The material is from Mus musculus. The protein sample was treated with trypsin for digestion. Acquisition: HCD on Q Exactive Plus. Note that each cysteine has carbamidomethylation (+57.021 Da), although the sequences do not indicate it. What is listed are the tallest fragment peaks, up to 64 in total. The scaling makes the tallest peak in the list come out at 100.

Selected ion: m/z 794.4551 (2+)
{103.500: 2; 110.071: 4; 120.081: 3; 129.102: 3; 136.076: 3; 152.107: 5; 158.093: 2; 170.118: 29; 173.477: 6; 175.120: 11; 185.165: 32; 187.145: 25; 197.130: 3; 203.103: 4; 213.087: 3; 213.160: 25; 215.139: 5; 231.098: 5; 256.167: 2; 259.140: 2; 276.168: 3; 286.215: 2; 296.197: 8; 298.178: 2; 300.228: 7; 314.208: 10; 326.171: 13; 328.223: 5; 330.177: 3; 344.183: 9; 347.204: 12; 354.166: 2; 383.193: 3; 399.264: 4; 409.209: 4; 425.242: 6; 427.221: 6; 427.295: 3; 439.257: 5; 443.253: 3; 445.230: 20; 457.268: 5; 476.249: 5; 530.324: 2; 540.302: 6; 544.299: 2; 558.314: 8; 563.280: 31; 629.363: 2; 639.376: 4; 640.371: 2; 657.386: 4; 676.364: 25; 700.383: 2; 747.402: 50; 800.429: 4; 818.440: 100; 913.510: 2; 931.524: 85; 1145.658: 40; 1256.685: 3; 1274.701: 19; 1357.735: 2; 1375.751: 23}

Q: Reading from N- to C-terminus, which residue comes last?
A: Arginine, i.e. R.

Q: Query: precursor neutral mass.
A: 1586.896 Da, which is the difference m/z − 1.00728 multiplied by 2.

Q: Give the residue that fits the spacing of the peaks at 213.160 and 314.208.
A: Gap: 101.048 | Match: threonine (T) | Residue mass: 101.048

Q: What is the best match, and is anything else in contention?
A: VLTEK[hydroxyisobutyryl]LAAISEATR
Chance of being right: 90%

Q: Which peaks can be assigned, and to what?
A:
158.093  y1-NH3
175.120  y1
185.165  a2
187.145  int(LT-CO)
197.130  int(LT-H2O)
203.103  int(TE-CO)
213.087  int(TE-H2O)
213.160  b2
215.139  int(LT)
231.098  int(TE)
256.167  int(LAA)
259.140  y2-NH3
276.168  y2
286.215  a3
296.197  b3-H2O
300.228  int(K[hydroxyisobutyryl]L-CO)
314.208  b3
326.171  int(EK[hydroxyisobutyryl]-H2O)
328.223  int(K[hydroxyisobutyryl]L)
330.177  y3-NH3
344.183  int(EK[hydroxyisobutyryl])
347.204  y3
399.264  int(K[hydroxyisobutyryl]LA)
425.242  b4-H2O
427.221  int(TEK[hydroxyisobutyryl]-H2O)
439.257  int(EK[hydroxyisobutyryl]L-H2O)
443.253  b4
445.230  int(TEK[hydroxyisobutyryl])
457.268  int(EK[hydroxyisobutyryl]L)
476.249  y4
558.314  int(LTEK[hydroxyisobutyryl])
563.280  y5
639.376  b5-H2O
657.386  b5
676.364  y6
747.402  y7
800.429  y8-H2O
818.440  y8
913.510  y9-H2O
931.524  y9
1145.658  y10
1256.685  y11-H2O
1274.701  y11
1357.735  y12-H2O
1375.751  y12

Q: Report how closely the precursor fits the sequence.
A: The calculated value is m/z 794.4512, and the resulting error is +4.9 ppm.

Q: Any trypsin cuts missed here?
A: None present.

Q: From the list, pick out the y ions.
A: y1, y2, y3, y4, y5, y6, y7, y8, y9, y10, y11 and y12.